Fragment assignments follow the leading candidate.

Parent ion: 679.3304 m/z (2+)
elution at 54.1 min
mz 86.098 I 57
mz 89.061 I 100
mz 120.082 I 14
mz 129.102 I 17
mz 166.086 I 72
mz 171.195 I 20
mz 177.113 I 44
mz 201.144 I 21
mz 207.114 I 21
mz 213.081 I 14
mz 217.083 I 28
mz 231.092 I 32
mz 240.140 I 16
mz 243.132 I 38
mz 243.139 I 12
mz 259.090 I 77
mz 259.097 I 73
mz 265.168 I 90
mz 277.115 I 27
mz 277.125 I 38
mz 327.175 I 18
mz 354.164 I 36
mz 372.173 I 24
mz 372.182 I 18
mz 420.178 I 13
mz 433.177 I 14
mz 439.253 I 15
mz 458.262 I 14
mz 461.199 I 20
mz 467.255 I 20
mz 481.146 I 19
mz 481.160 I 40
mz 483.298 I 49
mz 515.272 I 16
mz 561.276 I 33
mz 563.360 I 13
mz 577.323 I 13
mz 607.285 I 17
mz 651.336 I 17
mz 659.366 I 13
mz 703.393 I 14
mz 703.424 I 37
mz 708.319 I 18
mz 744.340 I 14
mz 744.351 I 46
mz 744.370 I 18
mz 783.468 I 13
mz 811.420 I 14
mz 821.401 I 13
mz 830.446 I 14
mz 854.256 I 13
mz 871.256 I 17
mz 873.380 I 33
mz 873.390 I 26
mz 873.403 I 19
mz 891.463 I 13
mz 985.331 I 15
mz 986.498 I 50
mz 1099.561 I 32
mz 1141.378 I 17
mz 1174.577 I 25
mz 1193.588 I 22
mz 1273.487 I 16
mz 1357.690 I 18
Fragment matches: y1 +F 166.086; y6 744.351; y7 +E 873.403; y8 +L 986.498; y9 +I 1099.561; b2 +EE 259.090; b3 +I 372.173; y2-18 277.115; b3-18 354.164; b4-18 467.255; b7-18 811.420; b10-18 1174.577; a2 231.092; internal-LEKS 458.262; immonium L/I 86.098; immonium F 120.082
Proposed peptides:
1. EEILEKSFSEF | 0.99
Formula: C62H92N12O22 | Theoretical neutral mass: 1356.6449 Da | Mass error: +1.0 ppm | Backbone bonds with an ion: 5 of 10 | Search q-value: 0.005 | Taxon: Homo sapiens | Residues whose order the peaks leave open: K6-E10

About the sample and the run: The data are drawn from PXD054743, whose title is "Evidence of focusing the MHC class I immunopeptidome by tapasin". In terms of species, the sample is from Homo sapiens. Conditions of this sample: strain: LCL 721.220; material: B-lymphoblast cell line; genotype: HLA-B*44:05 with tapasin; extract: MHC class I immunoaffinity purified peptides, acid eluted; fraction: 6. The samples were not digested with a protease. Note that the instrument was TripleTOF 5600.